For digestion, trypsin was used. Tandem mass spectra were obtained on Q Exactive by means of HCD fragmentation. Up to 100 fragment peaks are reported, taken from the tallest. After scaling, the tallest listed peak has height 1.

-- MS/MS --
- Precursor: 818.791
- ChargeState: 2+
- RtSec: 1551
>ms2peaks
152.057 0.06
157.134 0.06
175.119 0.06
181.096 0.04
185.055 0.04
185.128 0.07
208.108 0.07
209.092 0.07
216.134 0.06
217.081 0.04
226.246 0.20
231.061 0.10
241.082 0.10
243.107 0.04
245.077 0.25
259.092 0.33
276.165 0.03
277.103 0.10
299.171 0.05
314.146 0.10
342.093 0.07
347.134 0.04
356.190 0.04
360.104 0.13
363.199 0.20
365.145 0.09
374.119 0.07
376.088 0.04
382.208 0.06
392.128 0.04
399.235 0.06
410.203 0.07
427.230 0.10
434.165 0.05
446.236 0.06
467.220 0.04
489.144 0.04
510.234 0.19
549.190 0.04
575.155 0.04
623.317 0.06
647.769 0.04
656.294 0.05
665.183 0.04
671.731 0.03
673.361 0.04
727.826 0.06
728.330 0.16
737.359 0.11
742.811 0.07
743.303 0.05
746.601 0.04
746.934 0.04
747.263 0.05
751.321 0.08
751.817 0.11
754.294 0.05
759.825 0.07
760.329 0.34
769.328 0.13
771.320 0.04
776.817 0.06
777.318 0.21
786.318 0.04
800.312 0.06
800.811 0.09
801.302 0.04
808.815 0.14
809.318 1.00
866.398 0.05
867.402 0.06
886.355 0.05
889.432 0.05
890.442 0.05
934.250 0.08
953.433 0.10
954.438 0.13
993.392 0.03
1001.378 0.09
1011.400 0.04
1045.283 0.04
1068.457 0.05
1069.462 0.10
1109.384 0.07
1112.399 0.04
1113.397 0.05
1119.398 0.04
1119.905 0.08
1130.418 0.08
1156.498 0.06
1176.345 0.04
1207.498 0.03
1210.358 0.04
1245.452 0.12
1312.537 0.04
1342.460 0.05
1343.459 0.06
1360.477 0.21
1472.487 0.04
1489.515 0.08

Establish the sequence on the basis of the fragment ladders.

The 2+ precursor at m/z 818.791 corresponds to a neutral mass of 1635.567 Da.

y ions, from the C-terminus, starting at water plus a proton (19.018):
y2 277.103: +258.085 = tentatively E + E
y3 392.128: +115.025 = D
y? 1210.358: +818.230 = residues left unassigned
Difference between MH+ and the last y ion: 426.22 = residues left unassigned

From a start of one proton (1.007), the b ions read from the N-terminal end:
b2 185.128: +184.121 = possibly A + L/I
b3 299.171: +114.043 = N
b4 356.190: +57.019 = G
b5 427.230: +71.040 = A
b? 656.294: +229.064 = possibly D + N
b? 771.320: +115.026 = D
b? 886.355: +115.035 = D
b? 1001.378: +115.023 = D
b? 1130.418: +129.040 = E
b? 1245.452: +115.034 = D
b? 1360.477: +115.025 = D
b? 1489.515: +129.038 = E
Remaining mass between the last b ion and MH+ - H2O: 129.05 = E

So far the sequence reads (184.121 Da)NGA(229.064 Da)DDDEDDEE, with masses in place of the unread parts.

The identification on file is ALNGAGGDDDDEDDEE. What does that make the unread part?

184.121: AL, 184.121 by calculation
229.064: GGD, 229.070 by calculation
The peptide's calculated mass is 1635.566 Da.

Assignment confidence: 0.99
Identified fragments: 277.10 [y2] | 392.13 [y3] | 1210.36 [y11] | 185.13 [b2] | 299.17 [b3] | 356.19 [b4] | 427.23 [b5] | 656.29 [b8] | 771.32 [b9] | 886.36 [b10] | 1001.38 [b11] | 1130.42 [b12] | 1245.45 [b13] | 1360.48 [b14] | 1489.52 [b15] | 259.09 [y2-H2O] | 374.12 [y3-H2O] | 489.14 [y4-H2O] | 410.20 [b5-NH3] | 467.22 [b6-NH3] | 754.29 [b9-NH3] | 1112.40 [b12-H2O] | 1113.40 [b12-NH3] | 1342.46 [b14-H2O] | 1343.46 [b14-NH3] | 1472.49 [b15-NH3] | 157.13 [a2] | 399.24 [a5] | 243.11 [NGA internal] | 342.09 [DDE-H2O internal] | 360.10 [DDE internal]